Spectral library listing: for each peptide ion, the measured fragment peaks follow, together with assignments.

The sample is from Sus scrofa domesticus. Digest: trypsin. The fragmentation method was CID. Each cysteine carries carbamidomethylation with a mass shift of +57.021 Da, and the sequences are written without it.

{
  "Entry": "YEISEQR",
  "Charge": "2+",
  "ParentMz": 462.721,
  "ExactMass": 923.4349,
  "peaks": [[56.047,136],[69.033,94],[70.063,238],[72.078,169],[74.059,1000],[84.078,178],[86.096,397,"L/I immonium"],[116.068,222],[136.074,419,"Y immonium"],[175.119,203,"y1"],[178.051,133],[179.032,102],[184.002,110],[187.068,103],[202.081,145],[210.023,143],[212.109,206],[221.029,113],[265.119,556,"a2"],[288.200,95],[293.111,223,"b2"],[360.686,96],[372.173,103],[379.507,106],[399.743,119],[426.239,114],[428.214,285],[432.216,99,"y3"],[441.190,94],[456.241,94],[464.742,618],[465.000,198],[465.107,121],[465.737,166],[519.248,201,"y4"],[632.333,740,"y5"],[641.266,97],[761.380,135,"y6"],[855.413,352],[922.010,160]]
}
Match confidence: near certain